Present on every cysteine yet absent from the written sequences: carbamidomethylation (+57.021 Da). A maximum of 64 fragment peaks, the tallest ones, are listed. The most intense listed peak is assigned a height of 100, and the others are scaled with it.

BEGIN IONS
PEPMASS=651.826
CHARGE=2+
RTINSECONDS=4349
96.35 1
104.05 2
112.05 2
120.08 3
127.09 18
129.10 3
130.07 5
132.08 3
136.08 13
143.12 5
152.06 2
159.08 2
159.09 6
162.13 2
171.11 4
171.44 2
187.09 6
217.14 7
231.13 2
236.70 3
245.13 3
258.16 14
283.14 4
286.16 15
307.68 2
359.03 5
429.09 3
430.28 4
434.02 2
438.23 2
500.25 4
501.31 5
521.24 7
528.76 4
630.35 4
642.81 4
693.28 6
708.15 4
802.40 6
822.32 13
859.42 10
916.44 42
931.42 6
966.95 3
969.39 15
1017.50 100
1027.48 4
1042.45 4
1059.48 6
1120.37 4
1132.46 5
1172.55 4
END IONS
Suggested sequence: VWTGGGDEAALAR
Chance of being right: 99%
Modified residues: none
Molecular formula: C56H87N17O19
Monoisotopic mass: 1301.6364 Da
Cleavages seen: 7 of 12
Stretches of unproven order: V1-W2, G6-D7, A10-R13
Annotated peaks: 159.08 int(TG), 159.09 immonium W, 258.16 a2, 286.16 b2, 430.28 y4, 500.25 y11-H2O²⁺, 501.31 y5, 630.35 y6, 642.81 parent-H2O²⁺, 802.40 y8, 859.42 y9, 916.44 y10, 1017.50 y11

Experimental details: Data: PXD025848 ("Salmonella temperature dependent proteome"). The sample was sourced from Salmonella enterica subsp. enterica serovar Typhimurium str. 14028S. The sample: strain: 14028s (NCTC 12023); genotype: wild type; material: whole cell lysate; treatment: growth temperature 20 °C; medium: LB medium. The digest was prepared with trypsin. Instrument: Q Exactive.